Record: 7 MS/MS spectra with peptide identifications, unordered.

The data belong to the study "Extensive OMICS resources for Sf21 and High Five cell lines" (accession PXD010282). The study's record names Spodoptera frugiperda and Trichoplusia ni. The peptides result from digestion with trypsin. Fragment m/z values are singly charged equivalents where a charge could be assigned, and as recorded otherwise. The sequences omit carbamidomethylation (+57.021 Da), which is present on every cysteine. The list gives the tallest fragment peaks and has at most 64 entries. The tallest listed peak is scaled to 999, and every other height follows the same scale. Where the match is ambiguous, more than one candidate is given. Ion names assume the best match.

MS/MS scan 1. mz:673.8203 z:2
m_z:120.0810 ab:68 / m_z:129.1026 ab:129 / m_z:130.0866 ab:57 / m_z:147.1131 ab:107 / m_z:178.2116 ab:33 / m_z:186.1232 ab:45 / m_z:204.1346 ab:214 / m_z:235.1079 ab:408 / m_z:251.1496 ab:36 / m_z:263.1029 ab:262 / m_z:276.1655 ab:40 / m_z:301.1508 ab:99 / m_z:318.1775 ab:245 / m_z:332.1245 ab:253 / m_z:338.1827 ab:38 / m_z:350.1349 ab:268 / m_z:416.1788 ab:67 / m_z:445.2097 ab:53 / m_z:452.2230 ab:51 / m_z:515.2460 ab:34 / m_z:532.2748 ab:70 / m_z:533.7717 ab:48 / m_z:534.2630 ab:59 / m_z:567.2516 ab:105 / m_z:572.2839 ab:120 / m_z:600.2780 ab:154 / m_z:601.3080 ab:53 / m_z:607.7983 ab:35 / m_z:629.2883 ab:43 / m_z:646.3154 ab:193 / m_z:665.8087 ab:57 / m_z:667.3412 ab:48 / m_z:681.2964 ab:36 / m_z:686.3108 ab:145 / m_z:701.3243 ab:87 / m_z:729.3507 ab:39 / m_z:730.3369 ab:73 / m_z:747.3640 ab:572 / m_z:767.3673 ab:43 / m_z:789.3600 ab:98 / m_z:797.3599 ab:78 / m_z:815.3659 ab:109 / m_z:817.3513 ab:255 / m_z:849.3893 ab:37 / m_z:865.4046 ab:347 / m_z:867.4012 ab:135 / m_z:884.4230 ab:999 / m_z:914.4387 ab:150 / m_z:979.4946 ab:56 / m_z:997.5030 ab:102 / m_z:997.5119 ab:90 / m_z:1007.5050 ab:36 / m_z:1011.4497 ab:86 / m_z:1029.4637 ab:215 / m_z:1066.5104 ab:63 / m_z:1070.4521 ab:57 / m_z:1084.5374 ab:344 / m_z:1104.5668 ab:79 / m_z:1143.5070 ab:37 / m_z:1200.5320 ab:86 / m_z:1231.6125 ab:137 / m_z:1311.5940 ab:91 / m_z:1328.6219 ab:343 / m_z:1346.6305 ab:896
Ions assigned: 120.0810: Imm-F | 129.1026: y1-H2O | 130.0866: y1-NH3 | 147.1131: y1 | 186.1232: y2-H2O | 204.1346: y2 | 235.1079: a2 | 251.1496: int(LH) | 263.1029: b2 | 301.1508: y3-NH3 | 318.1775: y3 | 332.1245: b3-H2O | 338.1827: int(SLH) | 350.1349: b3 | 416.1788: y4-NH3 | 445.2097: b4-H2O | 452.2230: int(HTNV) | 515.2460: y5-NH3 | 532.2748: y5 | 533.7717: y10-H2O(2+) | 534.2630: y10-NH3(2+) | 572.2839: a5 | 600.2780: b5 | 607.7983: y11-NH3(2+) | 629.2883: y6-NH3 | 646.3154: y6 | 701.3243: b6 | 729.3507: y7-H2O | 730.3369: y7-NH3 | 747.3640: y7 | 797.3599: b7-H2O | 815.3659: b7 | 867.4012: y8-NH3 | 884.4230: y8 | 914.4387: b8 | 979.4946: y9-H2O | 997.5030: y9 | 1011.4497: b9-H2O | 1029.4637: b9 | 1084.5374: y10 | 1143.5070: b10 | 1200.5320: b11 | 1231.6125: y11 | 1346.6305: prec
Top candidate: DFSLHTNVDNGK (confidence 99%)
Monoisotopic mass: 1345.6262 Da | Intensity explained: 78%

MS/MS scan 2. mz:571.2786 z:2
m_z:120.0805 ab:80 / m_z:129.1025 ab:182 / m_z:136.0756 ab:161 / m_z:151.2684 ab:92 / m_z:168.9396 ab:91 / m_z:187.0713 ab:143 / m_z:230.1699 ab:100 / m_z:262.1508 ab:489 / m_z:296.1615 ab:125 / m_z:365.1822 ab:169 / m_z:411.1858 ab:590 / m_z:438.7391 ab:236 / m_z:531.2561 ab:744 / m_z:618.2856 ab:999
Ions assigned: 187.0713: int(AD) | 262.1508: y2 | 296.1615: b3 | 411.1858: b4 | 531.2561: y5 | 618.2856: y6
Top candidate: (-17.03)-QLADLSPGDSR (confidence 99%)
Monoisotopic mass: 1140.5411 Da | Intensity explained: 74%

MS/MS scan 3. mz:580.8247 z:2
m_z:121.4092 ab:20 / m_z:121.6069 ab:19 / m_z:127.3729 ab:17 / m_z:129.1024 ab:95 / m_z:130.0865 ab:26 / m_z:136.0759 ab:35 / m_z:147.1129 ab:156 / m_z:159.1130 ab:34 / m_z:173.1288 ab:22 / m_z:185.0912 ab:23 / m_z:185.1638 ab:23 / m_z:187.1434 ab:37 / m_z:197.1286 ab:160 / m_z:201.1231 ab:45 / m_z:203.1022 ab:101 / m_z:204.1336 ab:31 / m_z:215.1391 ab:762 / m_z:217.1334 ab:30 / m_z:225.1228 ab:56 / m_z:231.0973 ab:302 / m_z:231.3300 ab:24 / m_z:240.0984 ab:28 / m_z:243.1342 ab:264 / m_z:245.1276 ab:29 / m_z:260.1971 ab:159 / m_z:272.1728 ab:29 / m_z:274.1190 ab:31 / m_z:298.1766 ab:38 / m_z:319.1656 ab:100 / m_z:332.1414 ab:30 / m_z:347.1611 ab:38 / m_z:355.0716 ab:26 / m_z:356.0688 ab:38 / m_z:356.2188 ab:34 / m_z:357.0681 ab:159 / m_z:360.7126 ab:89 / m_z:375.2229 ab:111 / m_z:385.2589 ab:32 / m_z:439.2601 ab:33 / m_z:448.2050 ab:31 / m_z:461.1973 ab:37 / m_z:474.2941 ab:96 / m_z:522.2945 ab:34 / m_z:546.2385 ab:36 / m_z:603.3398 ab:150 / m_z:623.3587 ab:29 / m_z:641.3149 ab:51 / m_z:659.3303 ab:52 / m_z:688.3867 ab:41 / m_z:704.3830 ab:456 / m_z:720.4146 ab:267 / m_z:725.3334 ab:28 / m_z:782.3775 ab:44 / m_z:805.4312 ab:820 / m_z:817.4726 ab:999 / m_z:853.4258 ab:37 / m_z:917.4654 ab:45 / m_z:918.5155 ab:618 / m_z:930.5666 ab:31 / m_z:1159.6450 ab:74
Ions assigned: 129.1024: y1-H2O | 130.0865: y1-NH3 | 147.1129: y1 | 185.0912: int(TT-H2O) | 203.1022: int(TT) | 215.1391: a2 | 225.1228: b2-H2O | 231.0973: int(TE) | 243.1342: b2 | 260.1971: y2 | 356.2188: b3 | 375.2229: y3 | 439.2601: b4-H2O | 474.2941: y4 | 603.3398: y5 | 704.3830: y6 | 805.4312: y7 | 918.5155: y8
Top candidate: EILTTEVDLK (confidence 99%)
Monoisotopic mass: 1159.6336 Da | Intensity explained: 59%

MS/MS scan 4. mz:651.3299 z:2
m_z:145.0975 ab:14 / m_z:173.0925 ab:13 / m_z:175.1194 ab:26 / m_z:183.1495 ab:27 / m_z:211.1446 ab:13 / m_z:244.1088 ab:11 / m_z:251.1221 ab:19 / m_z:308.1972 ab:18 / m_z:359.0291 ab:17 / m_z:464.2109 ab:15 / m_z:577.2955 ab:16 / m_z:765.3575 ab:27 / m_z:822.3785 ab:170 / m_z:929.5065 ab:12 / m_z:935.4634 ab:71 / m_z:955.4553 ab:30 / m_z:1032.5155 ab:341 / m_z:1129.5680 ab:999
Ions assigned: 145.0975: a2 | 173.0925: b2 | 175.1194: y1 | 183.1495: int(PI-CO) | 211.1446: int(PI) | 308.1972: int(PPI) | 464.2109: y4 | 577.2955: y5 | 765.3575: y7 | 822.3785: y8 | 935.4634: y9 | 1032.5155: y10 | 1129.5680: y11
Top candidate: TAPPIGGMISSDR (confidence 99%)
Monoisotopic mass: 1300.6445 Da | Intensity explained: 95%

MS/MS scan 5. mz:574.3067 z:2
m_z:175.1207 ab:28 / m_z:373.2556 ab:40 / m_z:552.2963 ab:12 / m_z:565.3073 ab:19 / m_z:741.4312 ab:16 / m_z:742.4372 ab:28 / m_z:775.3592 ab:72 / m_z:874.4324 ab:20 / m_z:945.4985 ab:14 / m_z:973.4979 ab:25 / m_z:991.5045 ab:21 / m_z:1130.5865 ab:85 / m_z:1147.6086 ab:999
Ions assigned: 175.1207: y1 | 373.2556: y3 | 565.3073: prec-H2O(2+) | 775.3592: b7 | 874.4324: b8 | 945.4985: a9 | 973.4979: b9 | 991.5045: y9 | 1147.6086: prec
Top candidate: RTISDSDVVR (confidence 90%)
Monoisotopic mass: 1146.5993 Da | Intensity explained: 90%

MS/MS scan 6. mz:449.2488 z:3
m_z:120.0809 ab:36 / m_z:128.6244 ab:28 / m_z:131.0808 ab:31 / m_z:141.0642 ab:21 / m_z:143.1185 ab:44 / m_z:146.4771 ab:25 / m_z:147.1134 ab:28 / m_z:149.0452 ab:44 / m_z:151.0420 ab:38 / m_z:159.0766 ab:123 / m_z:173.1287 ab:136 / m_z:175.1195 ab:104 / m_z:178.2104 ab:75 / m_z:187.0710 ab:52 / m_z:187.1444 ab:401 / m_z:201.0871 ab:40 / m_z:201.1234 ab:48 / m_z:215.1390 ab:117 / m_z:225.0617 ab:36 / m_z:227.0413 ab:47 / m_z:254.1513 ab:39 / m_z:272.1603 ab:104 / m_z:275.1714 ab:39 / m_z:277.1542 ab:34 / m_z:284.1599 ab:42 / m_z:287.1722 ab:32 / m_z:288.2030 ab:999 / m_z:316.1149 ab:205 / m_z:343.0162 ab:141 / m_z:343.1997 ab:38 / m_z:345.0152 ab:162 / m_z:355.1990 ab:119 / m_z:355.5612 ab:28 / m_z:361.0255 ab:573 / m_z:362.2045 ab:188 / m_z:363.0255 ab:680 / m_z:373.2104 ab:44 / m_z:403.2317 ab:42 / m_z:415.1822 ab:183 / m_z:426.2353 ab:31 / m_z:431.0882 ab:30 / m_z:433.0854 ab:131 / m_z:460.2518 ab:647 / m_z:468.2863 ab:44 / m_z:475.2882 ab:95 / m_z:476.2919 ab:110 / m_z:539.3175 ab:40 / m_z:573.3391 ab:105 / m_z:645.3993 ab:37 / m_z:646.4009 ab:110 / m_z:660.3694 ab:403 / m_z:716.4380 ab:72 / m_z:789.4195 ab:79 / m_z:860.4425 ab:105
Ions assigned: 131.0808: int(SA-CO) | 159.0766: int(SA) | 173.1287: int(LS-CO) | 175.1195: y1 | 187.1444: a2 | 201.0871: int(AE) | 201.1234: int(LS) | 215.1390: b2 | 254.1513: int(LSA-H2O) | 272.1603: int(LSA) | 284.1599: b3-H2O | 287.1722: y5(2+) | 288.2030: y2 | 343.1997: int(SALA) | 355.1990: b4-H2O | 373.2104: b4 | 403.2317: y3 | 460.2518: y4 | 468.2863: b5-H2O | 539.3175: b6-H2O | 573.3391: y5 | 660.3694: y6 | 789.4195: y7 | 860.4425: y8
Top candidate: TLSALAESLGDIR (confidence 99%)
Monoisotopic mass: 1344.7249 Da | Intensity explained: 54%

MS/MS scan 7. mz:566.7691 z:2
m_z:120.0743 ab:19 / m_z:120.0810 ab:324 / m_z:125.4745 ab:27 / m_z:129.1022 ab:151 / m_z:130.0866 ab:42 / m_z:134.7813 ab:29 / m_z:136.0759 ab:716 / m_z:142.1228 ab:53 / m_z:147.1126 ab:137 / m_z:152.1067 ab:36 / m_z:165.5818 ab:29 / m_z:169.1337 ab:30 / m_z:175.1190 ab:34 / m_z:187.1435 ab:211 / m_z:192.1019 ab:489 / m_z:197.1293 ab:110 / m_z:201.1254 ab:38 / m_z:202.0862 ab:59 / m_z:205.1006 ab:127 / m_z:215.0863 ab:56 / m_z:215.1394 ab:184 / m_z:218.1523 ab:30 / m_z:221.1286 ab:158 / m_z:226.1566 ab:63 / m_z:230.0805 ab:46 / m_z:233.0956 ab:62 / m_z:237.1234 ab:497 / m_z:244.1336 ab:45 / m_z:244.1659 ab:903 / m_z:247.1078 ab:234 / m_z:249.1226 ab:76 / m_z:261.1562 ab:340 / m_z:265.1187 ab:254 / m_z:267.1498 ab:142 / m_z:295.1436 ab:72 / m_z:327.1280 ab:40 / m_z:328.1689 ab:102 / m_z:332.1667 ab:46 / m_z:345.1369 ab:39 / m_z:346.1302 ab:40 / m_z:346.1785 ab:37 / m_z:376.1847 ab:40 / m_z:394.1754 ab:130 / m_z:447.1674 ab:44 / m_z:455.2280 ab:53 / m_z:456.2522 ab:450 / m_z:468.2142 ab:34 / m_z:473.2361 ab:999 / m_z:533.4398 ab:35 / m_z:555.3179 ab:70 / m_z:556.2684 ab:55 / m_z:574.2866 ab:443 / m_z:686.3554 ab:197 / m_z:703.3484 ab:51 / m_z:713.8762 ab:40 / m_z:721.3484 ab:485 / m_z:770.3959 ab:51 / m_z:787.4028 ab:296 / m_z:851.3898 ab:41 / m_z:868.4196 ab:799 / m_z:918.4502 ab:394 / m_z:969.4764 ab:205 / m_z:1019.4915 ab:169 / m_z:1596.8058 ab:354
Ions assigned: 120.0810: Imm-F | 129.1022: y1-H2O | 130.0866: y1-NH3 | 136.0759: Imm-Y | 147.1126: y1 | 221.1286: int(TF-CO) | 237.1234: y4(2+) | 244.1336: y2-NH3 | 247.1078: b2-H2O | 249.1226: int(TF) | 261.1562: y2 | 265.1187: b2 | 267.1498: int(FF-CO) | 295.1436: int(FF) | 327.1280: int(PDN) | 328.1689: int(FTP-H2O) | 346.1785: int(FTP) | 376.1847: y3 | 394.1754: b3-H2O | 455.2280: y4-H2O | 473.2361: y4 | 556.2684: y5-H2O | 574.2866: y5 | 703.3484: y6-H2O | 721.3484: y6 | 851.3898: y7-NH3 | 868.4196: y7 | 969.4764: y8
Top candidate: YTFFTPDNK (confidence 99%)
Monoisotopic mass: 1131.5237 Da | Intensity explained: 58%